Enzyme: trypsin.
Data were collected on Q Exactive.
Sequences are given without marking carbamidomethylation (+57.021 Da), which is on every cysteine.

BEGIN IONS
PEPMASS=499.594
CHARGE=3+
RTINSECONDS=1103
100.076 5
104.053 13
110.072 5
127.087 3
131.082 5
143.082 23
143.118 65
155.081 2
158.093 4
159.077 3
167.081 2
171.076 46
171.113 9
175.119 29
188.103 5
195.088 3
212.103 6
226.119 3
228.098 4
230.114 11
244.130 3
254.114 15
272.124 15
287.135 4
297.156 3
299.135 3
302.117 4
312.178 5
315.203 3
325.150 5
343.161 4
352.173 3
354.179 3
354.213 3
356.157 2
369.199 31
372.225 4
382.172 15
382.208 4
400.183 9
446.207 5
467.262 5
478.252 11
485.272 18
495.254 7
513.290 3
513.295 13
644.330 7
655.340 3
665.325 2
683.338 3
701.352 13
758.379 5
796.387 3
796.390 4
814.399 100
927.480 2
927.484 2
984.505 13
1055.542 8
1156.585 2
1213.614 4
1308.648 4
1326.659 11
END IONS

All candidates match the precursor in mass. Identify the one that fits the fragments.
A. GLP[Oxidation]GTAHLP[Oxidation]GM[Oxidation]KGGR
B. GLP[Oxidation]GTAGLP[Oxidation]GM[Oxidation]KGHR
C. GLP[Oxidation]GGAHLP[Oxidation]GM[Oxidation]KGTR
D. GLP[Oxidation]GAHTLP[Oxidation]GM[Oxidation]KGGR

The answer is GLP[Oxidation]GTAGLP[Oxidation]GM[Oxidation]KGHR, option B. Matched b and y ions stand at 8 for A, 13 for B, 5 for C and 6 for D.

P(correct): 90%
Assigned peaks: [(814.399, "y7"), (143.118, "a2"), (171.076, "int. P[Oxidation]G"), (369.199, "y3"), (175.119, "y1"), (143.082, "int. P[Oxidation]G-CO"), (254.114, "int. P[Oxidation]GT-H2O"), (272.124, "int. P[Oxidation]GT"), (701.352, "y6"), (984.505, "y9"), (104.053, "immonium M"), (230.114, "int. GTA"), (1326.659, "y13"), (400.183, "int. P[Oxidation]GTAG"), (171.113, "b2"), (1055.542, "y10"), (495.254, "b6-H2O"), (644.330, "y5"), (212.103, "int. GTA-H2O"), (312.178, "y2"), (131.082, "int. GT-CO"), (446.207, "int. P[Oxidation]GM[Oxidation]K"), (110.072, "immonium H"), (287.135, "int. GTAG"), (343.161, "int. P[Oxidation]GTA"), (1308.648, "y13-H2O"), (158.093, "y1-NH3"), (1213.614, "y12"), (159.077, "int. GT"), (352.173, "y3-NH3"), (195.088, "int. GH"), (1156.585, "y11"), (927.484, "y8")]